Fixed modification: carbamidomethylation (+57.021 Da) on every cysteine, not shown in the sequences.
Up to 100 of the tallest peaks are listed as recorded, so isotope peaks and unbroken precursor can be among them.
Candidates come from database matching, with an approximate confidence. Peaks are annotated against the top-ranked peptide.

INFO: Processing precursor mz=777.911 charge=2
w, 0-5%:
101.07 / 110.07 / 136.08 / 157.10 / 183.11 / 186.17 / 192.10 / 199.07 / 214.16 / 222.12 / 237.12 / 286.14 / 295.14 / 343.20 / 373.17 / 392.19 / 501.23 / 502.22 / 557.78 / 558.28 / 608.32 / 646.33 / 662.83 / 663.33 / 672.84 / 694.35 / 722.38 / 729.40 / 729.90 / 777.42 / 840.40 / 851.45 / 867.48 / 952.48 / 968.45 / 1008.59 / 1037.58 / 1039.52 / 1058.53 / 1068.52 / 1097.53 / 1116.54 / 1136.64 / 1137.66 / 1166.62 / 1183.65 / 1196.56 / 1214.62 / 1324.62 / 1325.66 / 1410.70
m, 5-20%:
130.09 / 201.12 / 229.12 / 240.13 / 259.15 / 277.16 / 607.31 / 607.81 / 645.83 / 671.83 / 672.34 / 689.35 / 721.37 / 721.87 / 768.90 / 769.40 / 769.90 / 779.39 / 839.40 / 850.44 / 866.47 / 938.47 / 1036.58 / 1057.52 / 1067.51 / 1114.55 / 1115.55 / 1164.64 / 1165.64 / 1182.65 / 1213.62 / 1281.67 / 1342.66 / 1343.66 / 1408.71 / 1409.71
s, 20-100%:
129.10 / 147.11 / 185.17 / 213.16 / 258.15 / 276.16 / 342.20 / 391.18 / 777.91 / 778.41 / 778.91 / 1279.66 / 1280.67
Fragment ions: 101.07 is Imm-Q; 129.10 is y1-H2O; 130.09 is y1-NH3; 147.11 is y1; 157.10 is int VG; 185.17 is a2; 186.17 is a2 M+1; 201.12 is int VE-CO; 213.16 is b2; 214.16 is b2 M+1; 229.12 is int VE; 258.15 is y2-H2O; 259.15 is y2-H2O M+1; 276.16 is y2; 277.16 is y2 M+1; 286.14 is int EVG; 342.20 is b3; 343.20 is b3 M+1; 373.17 is y3-H2O; 391.18 is y3; 392.19 is y3 M+1; 501.23 is y4-H2O; 502.22 is y4-NH3; 557.78 is y10++; 607.31 is y11++; 607.81 is y11++ M+1; 608.32 is y11++ M+2; 662.83 is y12-H2O++; 663.33 is y12-NH3++; 671.83 is y12++; 672.34 is y12++ M+1; 672.84 is y12++ M+2; 689.35 is y6; 721.37 is y13++; 721.87 is y13++ M+1; 722.38 is y13++ M+2; 768.90 is parent-H2O++; 769.40 is parent-H2O++ M+1; 769.90 is parent-H2O++ M+2; 777.91 is parent++; 778.41 is parent++ M+1; 778.91 is parent++ M+2; 866.47 is b8; 867.48 is b8 M+1; 1008.59 is a10; 1036.58 is b10; 1039.52 is y9-H2O; 1057.52 is y9; 1058.53 is y9 M+1; 1097.53 is y10-NH3; 1114.55 is y10; 1115.55 is y10 M+1; 1136.64 is a11; 1164.64 is b11; 1165.64 is b11 M+1; 1213.62 is y11; 1214.62 is y11 M+1; 1279.66 is b12; 1280.67 is b12 M+1; 1281.67 is b12 M+2; 1342.66 is y12; 1343.66 is y12 M+1; 1408.71 is b13; 1409.71 is b13 M+1
Matches:
* IVEVGPRDGLQN[Deamidated]EK 0.99
Modifications: deamidation on N12; Molecular formula: C66H111N19O24; Calculated monoisotopic mass: 1553.8049 Da; Matched intensity: 87%; Bond coverage: 10 of 13; Residues whose order the peaks leave open: P6-D8, G9-L10

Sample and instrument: Biological source: Homo sapiens. Cleavage enzyme: trypsin. Fragmented using HCD.